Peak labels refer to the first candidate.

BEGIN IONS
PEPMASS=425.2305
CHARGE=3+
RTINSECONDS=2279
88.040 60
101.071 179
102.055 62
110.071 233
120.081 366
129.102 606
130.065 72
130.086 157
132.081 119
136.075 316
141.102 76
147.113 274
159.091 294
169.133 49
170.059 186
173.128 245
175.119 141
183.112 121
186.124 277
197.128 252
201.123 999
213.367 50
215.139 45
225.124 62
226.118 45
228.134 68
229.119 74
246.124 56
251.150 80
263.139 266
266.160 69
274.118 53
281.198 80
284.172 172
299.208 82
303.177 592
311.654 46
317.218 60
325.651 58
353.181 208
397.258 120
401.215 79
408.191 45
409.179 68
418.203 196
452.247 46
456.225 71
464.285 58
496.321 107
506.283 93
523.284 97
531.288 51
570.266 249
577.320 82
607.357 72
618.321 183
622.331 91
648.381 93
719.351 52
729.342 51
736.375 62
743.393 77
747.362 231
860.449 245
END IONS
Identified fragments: 175.119 y1; 303.177 y2; 418.203 y3; 531.288 y4; 618.321 y5; 747.362 y6; 860.449 y7; 523.284 y9++; 229.119 b2; 743.393 b7; 88.040 a1; 201.123 a2; 299.208 internal LGK; 101.071 imm. Q; 102.055 imm. E
Suggested sequence: DLGKIESIDQR
How sure: confident
Could also be: none
Molecular formula: C53H92N16O20
Calculated monoisotopic mass: 1272.6674 Da
Cleavages seen: 8 of 10
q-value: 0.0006
Neutral mass: 1272.670 Da

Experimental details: Taxonomy: Maribacter sp. MAR_2009_72. Recorded for this sample: strain: MAR_2009_72 (DSM 29384); material: cells; medium: HaHa_100V with 0.3 g/L casamino acids; treatment: galactose; dose: 2 g/L; time: harvest at OD600 0.25. The peptides result from digestion with trypsin. Instrument: Q Exactive HF; fragmentation: HCD.